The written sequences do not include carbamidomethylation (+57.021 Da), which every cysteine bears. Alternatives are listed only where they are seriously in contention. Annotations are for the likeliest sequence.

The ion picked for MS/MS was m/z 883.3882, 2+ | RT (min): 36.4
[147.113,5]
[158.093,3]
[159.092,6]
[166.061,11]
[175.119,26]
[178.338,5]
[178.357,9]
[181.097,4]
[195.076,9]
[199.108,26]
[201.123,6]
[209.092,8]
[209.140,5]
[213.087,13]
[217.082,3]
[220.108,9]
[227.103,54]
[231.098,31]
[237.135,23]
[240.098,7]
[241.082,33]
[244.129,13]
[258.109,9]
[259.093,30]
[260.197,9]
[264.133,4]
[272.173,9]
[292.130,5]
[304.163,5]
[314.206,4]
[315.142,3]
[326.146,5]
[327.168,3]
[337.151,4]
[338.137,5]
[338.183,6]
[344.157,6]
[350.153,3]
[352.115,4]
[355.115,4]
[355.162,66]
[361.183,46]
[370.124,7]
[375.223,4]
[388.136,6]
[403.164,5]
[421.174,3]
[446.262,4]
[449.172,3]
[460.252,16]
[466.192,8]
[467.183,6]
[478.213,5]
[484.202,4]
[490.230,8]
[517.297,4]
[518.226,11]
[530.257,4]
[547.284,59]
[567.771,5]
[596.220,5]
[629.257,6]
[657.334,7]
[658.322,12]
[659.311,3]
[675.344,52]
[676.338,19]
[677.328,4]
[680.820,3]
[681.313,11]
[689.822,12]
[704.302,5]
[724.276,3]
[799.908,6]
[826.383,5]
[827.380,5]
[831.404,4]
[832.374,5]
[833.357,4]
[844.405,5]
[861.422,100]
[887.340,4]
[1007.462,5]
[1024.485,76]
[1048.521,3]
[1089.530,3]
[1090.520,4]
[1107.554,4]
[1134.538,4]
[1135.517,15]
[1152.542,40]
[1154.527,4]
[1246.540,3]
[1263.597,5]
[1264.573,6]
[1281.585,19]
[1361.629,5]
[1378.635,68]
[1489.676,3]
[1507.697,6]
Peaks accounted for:
* 158.093 = y1-NH3+
* 159.092 = immonium W
* 175.119 = y1+
* 199.108 = int(EP-CO)
* 209.092 = int(EP-H2O)
* 227.103 = int(EP)
* 231.098 = a2+
* 240.098 = int(EQ-H2O)
* 241.082 = b2-H2O+
* 244.129 = int(SVG)
* 258.109 = int(EQ)
* 259.093 = b2+
* 264.133 = int(QY-CO)
* 292.130 = int(QY)
* 304.163 = y2+
* 337.151 = int(PEQ-H2O)
* 344.157 = y3-NH3+
* 350.153 = int(YW)
* 355.162 = int(PEQ)
* 361.183 = y3+
* 370.124 = b3-H2O+
* 388.136 = b3+
* 403.164 = int(EQY-H2O)
* 421.174 = int(EQY)
* 460.252 = y4+
* 484.202 = int(EPEQ)
* 518.226 = int(PEQY)
* 530.257 = y5-NH3+
* 547.284 = y5+
* 567.771 = y9-H2O++
* 596.220 = b5-H2O+
* 657.334 = y6-H2O+
* 658.322 = y6-NH3+
* 675.344 = y6+
* 680.820 = y11-H2O++
* 681.313 = y11-NH3++
* 689.822 = y11++
* 704.302 = int(PEQYW)
* 724.276 = b6-H2O+
* 861.422 = y7+
* 887.340 = b7-H2O+
* 1007.462 = y8-NH3+
* 1024.485 = y8+
* 1134.538 = y9-H2O+
* 1135.517 = y9-NH3+
* 1152.542 = y9+
* 1281.585 = y10+
* 1378.635 = y11+
* 1489.676 = y12-H2O+
Call: EEEPEQYWQSVGER
Estimated confidence: 0.99
Other candidates: none
Molecular formula: C76H108N20O29
Explained intensity: 76%
Bond coverage: 12 of 13
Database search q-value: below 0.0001
Measured neutral mass: 1764.762 Da
Order not shown by the fragments: none
Probably mixed in: VHTVLISTQHDETVTNDEIAADLK [z=3] - y1+ 147.113, b2+ 237.135, y2+ 260.197, b3+ 338.183, y3+ 375.223, y4+ 446.262, y5+ 517.297

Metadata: The sample was prepared from Arabidopsis thaliana. The sample: material: whole seedlings; time: 11 days old. Digestion enzyme: trypsin. Run on Orbitrap Fusion Lumos, fragmented with HCD.